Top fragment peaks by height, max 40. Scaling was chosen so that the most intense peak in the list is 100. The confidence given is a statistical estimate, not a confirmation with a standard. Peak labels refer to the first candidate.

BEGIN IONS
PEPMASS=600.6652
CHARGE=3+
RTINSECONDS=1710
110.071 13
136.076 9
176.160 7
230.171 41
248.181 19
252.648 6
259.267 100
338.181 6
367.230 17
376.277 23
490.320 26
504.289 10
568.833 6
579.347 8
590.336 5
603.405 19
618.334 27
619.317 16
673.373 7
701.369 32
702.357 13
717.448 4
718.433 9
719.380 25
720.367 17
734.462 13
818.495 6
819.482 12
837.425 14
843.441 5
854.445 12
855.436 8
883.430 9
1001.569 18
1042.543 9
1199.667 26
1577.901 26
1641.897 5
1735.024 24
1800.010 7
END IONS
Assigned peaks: whole tag = 230.171 | y2 = 490.320 | y1 = 376.277 | y3 = 603.405 | b1 = 367.230 | b4 = 720.367 | b3 = 619.317 | b4-H2O = 702.357 | immonium H = 110.071 | b2 = 504.289 | immonium Y = 136.076 | b5 = 883.430 | a5 = 855.436 | b2++ = 252.648 | y5 = 818.495 | y4 = 717.448
Candidate peptides:
1. [TMT6plex]-HHN[Deamidated]TYVTNLNK[TMT6plex]: fair
2. [TMT6plex]-HHNTYVTN[Deamidated]LNK[TMT6plex]: speculative
Too few site-determining ions to place the modification firmly.
Protein match: Superoxide dismutase [Mn] (sodA, P54375)
Location: 31-41
Protein's organism: Bacillus subtilis
Observed mass: 1798.974 Da

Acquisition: Sample origin: Bacillus subtilis PY79. Conditions of this sample: strain: PY79; material: mature spores; extract: high pH reversed-phase peptide fraction; fraction: 4. Digested with trypsin. The data come from Orbitrap Fusion.